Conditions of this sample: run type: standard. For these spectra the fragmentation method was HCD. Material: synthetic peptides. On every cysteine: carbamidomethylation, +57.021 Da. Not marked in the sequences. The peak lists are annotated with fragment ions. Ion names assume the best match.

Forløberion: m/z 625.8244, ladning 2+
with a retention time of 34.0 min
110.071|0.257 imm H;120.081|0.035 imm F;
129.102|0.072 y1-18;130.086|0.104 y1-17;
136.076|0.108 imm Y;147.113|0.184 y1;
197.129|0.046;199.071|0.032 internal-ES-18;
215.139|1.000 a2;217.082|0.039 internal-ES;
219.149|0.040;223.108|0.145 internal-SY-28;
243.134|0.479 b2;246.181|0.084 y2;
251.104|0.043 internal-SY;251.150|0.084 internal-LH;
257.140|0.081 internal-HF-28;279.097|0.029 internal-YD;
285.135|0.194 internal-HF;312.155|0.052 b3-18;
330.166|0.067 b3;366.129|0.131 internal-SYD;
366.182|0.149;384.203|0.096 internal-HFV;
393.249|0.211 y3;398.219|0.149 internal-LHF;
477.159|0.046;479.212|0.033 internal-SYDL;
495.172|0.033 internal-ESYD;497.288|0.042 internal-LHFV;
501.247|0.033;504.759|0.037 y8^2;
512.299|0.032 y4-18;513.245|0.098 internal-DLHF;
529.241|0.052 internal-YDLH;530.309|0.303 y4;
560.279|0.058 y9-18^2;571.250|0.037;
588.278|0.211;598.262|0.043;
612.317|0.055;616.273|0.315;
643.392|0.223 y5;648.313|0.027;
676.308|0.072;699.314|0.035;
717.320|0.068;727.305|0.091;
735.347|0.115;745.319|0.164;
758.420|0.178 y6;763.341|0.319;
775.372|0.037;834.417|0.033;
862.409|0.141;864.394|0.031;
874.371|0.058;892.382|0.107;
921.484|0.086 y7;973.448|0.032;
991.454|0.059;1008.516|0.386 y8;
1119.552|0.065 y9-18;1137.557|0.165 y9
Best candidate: IESYDLHFVK
Estimated confidence: 0.99
Modified residues: none
Chemical formula: C59H87N13O17
Error: -0.0 ppm
Cleavages seen: 9 of 9
Measured neutral mass: 1249.634 Da
Order not fixed by the main ion series: none